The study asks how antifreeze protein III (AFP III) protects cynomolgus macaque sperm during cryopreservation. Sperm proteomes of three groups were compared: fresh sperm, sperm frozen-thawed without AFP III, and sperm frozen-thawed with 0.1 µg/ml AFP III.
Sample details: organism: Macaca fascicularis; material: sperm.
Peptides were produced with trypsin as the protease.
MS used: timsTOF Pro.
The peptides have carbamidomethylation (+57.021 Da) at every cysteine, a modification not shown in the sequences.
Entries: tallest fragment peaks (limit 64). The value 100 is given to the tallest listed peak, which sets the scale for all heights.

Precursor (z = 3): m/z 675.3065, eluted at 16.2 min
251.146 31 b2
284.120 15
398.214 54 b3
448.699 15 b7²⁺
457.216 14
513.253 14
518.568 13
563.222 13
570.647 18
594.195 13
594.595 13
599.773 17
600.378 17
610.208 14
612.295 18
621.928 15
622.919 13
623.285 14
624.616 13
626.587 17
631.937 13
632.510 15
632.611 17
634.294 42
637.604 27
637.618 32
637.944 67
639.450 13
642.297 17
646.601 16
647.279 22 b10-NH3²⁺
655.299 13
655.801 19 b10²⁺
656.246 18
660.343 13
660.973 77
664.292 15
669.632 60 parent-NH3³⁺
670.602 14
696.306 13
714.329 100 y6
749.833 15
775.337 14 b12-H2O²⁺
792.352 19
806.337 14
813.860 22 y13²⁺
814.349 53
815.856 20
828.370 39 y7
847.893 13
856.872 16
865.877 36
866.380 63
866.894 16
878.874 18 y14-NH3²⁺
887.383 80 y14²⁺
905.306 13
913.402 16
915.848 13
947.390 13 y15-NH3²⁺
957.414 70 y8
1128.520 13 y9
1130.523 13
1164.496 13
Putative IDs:
  LHFEMTHK[+43.0058]ENPCQGPR (0.40)
  none of these (0.60)